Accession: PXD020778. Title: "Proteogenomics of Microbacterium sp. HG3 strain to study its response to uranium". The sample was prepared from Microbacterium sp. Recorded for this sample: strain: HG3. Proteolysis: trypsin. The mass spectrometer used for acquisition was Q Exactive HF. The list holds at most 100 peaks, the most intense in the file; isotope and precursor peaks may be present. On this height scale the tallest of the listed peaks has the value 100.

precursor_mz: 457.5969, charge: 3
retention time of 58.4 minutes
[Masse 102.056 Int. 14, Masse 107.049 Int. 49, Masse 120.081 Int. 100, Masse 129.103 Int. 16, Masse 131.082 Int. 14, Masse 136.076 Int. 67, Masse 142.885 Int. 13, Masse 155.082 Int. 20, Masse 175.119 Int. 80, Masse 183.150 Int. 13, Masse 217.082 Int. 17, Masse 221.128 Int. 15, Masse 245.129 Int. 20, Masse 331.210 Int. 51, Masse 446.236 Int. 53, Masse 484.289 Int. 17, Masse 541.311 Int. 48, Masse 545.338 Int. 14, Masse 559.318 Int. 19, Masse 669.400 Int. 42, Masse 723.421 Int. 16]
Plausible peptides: {"RLVDGLSALDGVR": 0.75, "RLVDGLSAIDGVR": 0.25}
The sequence fits with Ile and with Leu.
Ion assignments for the first candidate:
mz,ion
175.119,y1
331.210,y3
446.236,y4
484.289,b4
541.311,b5
559.318,y5
723.421,b7-H2O